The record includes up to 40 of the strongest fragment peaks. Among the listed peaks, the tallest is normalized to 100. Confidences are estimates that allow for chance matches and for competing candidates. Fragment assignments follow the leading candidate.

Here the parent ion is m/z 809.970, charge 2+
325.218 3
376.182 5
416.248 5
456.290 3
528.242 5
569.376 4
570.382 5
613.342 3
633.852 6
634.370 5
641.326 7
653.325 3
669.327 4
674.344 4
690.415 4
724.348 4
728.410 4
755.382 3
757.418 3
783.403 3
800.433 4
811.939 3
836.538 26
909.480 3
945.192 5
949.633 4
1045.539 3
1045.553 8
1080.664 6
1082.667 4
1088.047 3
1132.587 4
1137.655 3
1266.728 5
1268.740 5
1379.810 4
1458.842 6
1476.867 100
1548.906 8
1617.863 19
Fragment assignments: 456.290 = y4, 569.376 = y5, 836.538 = y8, 949.633 = y9, 1080.664 = y10, 1266.728 = y12, 1379.810 = y13, 690.415 = y13²⁺, 1476.867 = y14, 783.403 = b8
Candidate: AAPLQ[+0.9840]GMLPGLLAPLR
Chance of being right: 0.98
Elemental formula: C74H127N19O19S | Calculated monoisotopic mass: 1617.9276 Da | Intensity explained: 51% | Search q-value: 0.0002 | Order not fixed by the main ion series: Q5-G6, P9-L11, A13-R16

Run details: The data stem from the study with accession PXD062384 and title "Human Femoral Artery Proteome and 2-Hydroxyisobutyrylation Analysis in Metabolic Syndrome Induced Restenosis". The sample was obtained from Homo sapiens. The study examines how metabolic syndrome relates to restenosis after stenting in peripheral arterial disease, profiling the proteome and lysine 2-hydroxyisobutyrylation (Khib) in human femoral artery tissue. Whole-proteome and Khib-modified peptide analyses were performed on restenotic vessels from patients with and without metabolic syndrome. Proteins were proteolysed with trypsin. Acquisition was done on timsTOF Pro. Fragments with a clear isotope pattern were recalculated as singly charged ions.